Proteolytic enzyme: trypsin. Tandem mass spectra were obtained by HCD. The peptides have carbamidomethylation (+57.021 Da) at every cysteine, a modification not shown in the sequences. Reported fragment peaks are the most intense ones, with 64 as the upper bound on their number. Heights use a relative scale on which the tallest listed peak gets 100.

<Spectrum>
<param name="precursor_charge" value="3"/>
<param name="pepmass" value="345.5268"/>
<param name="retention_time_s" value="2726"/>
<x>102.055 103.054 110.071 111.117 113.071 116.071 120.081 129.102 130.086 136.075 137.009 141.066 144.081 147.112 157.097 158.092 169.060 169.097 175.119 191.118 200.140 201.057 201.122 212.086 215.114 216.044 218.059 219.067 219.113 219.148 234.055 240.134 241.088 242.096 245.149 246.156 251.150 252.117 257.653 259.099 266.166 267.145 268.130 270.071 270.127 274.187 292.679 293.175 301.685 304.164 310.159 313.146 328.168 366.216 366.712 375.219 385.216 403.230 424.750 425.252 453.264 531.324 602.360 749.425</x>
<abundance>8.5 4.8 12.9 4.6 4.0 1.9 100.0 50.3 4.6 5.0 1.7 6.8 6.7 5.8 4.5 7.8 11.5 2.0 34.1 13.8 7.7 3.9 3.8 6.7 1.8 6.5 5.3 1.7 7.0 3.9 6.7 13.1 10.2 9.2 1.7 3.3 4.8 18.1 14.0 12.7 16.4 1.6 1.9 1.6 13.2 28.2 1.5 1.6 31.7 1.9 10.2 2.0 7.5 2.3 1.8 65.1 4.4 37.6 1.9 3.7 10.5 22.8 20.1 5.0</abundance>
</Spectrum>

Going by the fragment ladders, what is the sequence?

The precursor m/z of 345.5268 at charge 3+ translates to a neutral mass of 1033.559 Da.

Starting from water plus a proton (19.018), the y series reads from the C-terminus:
y1 175.119: +156.101 = R
y2 274.187: +99.068 = V
y3 403.230: +129.043 = E
y4 531.324: +128.094 = K
y5 602.360: +71.036 = A
y6 749.425: +147.065 = F
MH+ minus the last y ion: 285.14 = a gap consistent with E + R, or V + W

Partial sequence: <gap 285.14>FAKEVR.

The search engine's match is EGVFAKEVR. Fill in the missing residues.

285.14: EGV, 285.132 by calculation
Whole peptide: calculated 1033.556 Da, measured 1033.559.

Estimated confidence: confident, 99%
Fragment matches:
102.055 a1
120.081 F immonium
129.102 int GV-CO
157.097 int GV
158.092 y1-NH3
169.060 b2-H2O
175.119 y1
191.118 int FA-CO
200.140 int AK
219.113 int FA
257.653 y4-NH3++
266.166 y4++
268.130 b3-H2O
274.187 y2
292.679 y5-H2O++
293.175 y5-NH3++
301.685 y5++
304.164 int GVF
366.216 y6-H2O++
375.219 y6++
385.216 y3-H2O
403.230 y3
424.750 y7++
453.264 y8++
531.324 y4
602.360 y5
749.425 y6